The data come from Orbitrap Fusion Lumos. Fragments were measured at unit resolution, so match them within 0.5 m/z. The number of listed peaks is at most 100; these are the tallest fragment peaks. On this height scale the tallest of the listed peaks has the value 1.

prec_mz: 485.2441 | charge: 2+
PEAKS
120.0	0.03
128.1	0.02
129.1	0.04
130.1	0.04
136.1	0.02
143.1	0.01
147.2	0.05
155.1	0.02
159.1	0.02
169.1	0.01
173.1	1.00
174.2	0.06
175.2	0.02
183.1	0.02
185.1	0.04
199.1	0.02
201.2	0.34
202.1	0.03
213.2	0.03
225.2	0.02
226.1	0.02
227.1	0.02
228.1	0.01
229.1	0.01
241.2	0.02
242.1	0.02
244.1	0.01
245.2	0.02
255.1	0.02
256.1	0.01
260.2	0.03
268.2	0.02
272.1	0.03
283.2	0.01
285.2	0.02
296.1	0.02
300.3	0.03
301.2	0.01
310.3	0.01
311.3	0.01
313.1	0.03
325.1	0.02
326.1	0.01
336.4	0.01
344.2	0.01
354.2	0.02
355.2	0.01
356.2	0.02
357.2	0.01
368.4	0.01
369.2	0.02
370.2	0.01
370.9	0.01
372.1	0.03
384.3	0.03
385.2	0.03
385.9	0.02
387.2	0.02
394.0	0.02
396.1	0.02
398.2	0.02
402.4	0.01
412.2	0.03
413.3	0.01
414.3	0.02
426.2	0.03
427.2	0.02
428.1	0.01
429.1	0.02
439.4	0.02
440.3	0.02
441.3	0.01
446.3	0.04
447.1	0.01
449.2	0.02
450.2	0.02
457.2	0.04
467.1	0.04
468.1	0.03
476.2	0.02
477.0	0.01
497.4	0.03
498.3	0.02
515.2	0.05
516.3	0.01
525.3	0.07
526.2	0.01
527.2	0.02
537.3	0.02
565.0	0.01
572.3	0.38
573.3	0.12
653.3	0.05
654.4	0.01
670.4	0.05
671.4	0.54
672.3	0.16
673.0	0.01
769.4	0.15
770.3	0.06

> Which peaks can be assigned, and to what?
| m/z | ion |
|---|---|
| 147.2 | y1 |
| 260.2 | y2 |
| 446.3 | y3 |
| 670.4 | y5 |
| 769.4 | y6 |
| 385.2 | y6^2+ |
| 201.2 | b2 |
| 300.3 | b3 |
| 129.1 | y1-H2O |
| 515.2 | y4-H3PO4 |
| 572.3 | y5-H3PO4 |
| 653.3 | y5-NH3 |
| 671.4 | y6-H3PO4 |
| 183.1 | b2-H2O |
| 426.2 | b5-H3PO4 |
| 173.1 | a2 |
| 272.1 | a3 |
| 159.1 | imm. W |
| 447.1 | y3 iso1 |
| 516.3 | y4-H3PO4 iso1 |
| 573.3 | y5-H3PO4 iso1 |
| 654.4 | y5-NH3 iso1 |
| 672.3 | y6-H3PO4 iso1 |
| 770.3 | y6 iso1 |

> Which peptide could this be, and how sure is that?
SLVGS[Phospho]WLK (99%)

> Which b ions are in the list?
b2 and b3.

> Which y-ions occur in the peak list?
y1, y2, y3, y5 and y6.

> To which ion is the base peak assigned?
The ion a2 gives the peak at m/z 173.1; it corresponds to the first 2 residues (SL), charge 1+, minus CO.

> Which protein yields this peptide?
Uncharacterized protein KIAA0930 (KIAA0930, Q6ICG6), residues 358 to 365.